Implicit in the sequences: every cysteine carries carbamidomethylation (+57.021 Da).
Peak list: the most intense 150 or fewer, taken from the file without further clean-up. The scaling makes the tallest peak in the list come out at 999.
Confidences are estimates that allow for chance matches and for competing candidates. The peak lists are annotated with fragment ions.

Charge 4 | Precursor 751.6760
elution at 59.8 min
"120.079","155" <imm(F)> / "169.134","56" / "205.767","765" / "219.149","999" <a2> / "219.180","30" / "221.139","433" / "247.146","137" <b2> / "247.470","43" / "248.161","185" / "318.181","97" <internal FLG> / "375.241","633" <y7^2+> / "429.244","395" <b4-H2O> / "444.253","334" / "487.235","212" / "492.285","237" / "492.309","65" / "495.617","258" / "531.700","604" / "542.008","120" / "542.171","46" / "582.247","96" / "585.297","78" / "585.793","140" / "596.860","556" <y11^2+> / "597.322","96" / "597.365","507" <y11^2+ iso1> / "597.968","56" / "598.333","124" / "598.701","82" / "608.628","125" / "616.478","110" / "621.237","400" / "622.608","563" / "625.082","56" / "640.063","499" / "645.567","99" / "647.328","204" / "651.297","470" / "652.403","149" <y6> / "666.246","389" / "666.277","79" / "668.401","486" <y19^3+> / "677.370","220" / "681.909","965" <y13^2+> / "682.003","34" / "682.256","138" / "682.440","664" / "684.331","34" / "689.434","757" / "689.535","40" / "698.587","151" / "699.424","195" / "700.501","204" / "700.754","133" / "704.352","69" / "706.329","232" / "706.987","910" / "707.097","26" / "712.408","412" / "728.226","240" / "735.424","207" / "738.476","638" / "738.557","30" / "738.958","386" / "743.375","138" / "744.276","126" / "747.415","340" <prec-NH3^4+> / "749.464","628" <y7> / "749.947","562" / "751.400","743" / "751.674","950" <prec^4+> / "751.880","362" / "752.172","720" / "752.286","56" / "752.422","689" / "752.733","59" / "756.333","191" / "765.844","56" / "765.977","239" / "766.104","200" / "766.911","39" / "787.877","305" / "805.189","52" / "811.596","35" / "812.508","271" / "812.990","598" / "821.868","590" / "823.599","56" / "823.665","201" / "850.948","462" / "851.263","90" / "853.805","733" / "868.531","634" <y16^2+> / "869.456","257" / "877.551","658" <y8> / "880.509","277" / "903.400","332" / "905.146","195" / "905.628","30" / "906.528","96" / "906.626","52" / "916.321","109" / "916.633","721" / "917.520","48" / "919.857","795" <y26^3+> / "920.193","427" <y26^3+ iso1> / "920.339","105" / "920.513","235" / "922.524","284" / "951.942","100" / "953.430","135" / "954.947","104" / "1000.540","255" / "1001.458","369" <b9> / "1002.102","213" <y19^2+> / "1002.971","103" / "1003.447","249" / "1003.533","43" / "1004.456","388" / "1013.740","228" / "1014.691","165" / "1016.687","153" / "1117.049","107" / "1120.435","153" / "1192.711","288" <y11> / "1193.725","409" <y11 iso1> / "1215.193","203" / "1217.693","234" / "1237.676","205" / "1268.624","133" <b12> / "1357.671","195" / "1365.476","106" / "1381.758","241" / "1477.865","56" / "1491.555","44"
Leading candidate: FVSLEGFAQPVAIFLGIPFAKPPLGPLR with a sodium ion in place of a proton (+21.982 Da); the site is not settled
Estimated confidence: 40%
Lower-ranked matches: other 60%
Observed mass: 3002.675 Da

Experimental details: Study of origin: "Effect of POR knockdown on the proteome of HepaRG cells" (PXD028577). In terms of species, the sample is from Homo sapiens. Proteomic effects of CRISPR/Cas9-mediated POR knockdown in the human hepatic cell line HepaRG were studied. Two independent POR knockdown lines were compared with a vector control line using label-free LC-MS/MS, with three biological replicates each. The sample: strain: HepaRG; material: differentiated HepaRG cells. Digestion was done with trypsin. The peptides were measured on 6550 iFunnel Q-TOF LC/MS.